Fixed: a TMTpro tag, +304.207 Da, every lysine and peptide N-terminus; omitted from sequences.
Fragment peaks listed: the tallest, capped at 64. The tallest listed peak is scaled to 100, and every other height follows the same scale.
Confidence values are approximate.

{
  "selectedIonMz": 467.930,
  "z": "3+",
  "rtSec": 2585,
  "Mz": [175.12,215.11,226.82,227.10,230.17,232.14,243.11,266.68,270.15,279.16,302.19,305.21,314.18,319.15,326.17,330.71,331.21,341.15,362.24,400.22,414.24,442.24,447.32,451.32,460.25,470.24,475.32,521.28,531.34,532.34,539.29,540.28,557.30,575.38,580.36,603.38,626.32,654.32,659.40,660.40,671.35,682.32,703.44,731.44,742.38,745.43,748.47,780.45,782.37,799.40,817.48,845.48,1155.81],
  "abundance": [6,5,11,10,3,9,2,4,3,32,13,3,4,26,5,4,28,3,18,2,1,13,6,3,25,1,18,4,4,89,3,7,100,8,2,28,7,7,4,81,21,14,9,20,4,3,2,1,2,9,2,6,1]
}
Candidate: GLGAGANPEVGR [99%]
Mods: only the fixed ones
Molecular formula: C53[13C]7H101N17[15N]2O19
Calculated monoisotopic mass: 1400.7697 Da
Explained intensity: 84%
Observed mass: 1400.768 Da
Stretches of unproven order: none
Explained peaks:
175.12 y1+
232.14 y2+
331.21 y3+
460.25 y4+
557.30 y5+
279.16 y5++
671.35 y6+
742.38 y7+
799.40 y8+
362.24 b1+
475.32 b2+
532.34 b3+
603.38 b4+
660.40 b5+
731.44 b6+
845.48 b7+
215.11 y2-NH3+
314.18 y3-NH3+
442.24 y4-H2O+
539.29 y5-H2O+
540.28 y5-NH3+
270.15 y5-H2O++
654.32 y6-NH3+
782.37 y8-NH3+
447.32 a2+
575.38 a4+
703.44 a6+
817.48 a7+
227.10 PE internal
243.11 GAN internal
326.17 PEV internal
341.15 NPE internal
305.21 cleaved tag

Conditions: Proteolysis: trypsin. Instrument used: Orbitrap Fusion Lumos.